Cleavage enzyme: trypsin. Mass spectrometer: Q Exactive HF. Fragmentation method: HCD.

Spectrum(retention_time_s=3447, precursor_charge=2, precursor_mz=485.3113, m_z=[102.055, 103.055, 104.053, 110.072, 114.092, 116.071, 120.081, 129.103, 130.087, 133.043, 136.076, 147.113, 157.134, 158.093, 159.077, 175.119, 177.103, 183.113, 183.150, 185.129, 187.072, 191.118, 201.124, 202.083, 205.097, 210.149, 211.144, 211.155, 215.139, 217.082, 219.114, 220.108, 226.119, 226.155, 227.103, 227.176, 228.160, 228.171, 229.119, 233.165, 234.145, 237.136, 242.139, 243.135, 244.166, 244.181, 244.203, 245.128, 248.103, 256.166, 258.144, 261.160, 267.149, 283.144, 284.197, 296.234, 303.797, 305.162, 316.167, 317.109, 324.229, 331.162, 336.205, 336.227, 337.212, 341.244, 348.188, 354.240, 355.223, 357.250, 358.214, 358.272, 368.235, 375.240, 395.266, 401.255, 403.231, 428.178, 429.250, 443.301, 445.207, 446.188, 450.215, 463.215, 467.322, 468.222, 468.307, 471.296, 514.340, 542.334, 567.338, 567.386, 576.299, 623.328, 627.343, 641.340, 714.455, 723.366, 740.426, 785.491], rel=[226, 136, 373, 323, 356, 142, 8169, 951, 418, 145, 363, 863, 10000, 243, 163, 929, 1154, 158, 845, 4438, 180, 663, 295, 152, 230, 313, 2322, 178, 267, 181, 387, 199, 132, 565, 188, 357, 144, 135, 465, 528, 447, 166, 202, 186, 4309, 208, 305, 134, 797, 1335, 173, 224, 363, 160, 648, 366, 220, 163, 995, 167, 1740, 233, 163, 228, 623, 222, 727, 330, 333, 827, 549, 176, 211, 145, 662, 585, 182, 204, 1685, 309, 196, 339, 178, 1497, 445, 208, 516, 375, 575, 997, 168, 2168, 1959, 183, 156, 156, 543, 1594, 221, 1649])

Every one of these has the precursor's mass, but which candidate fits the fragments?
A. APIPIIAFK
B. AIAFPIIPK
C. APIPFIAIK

Option B.

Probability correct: 99%
Peak annotations:
120.081 F immonium
129.103 y1-H2O
130.087 y1-NH3
147.113 y1
157.134 a2
183.150 internal PI-CO
185.129 b2
191.118 internal AF-CO
211.144 internal PI
219.114 internal AF
226.155 y2-H2O
227.176 internal II
228.171 a3
244.166 y2
245.128 internal FP
256.166 b3
284.197 y5^2
316.167 internal AFP
324.229 internal PII
357.250 y3
358.214 internal FPI
375.240 a4
403.231 b4
429.250 internal IAFP
471.296 internal FPII
567.386 y5
714.455 y6
785.491 y7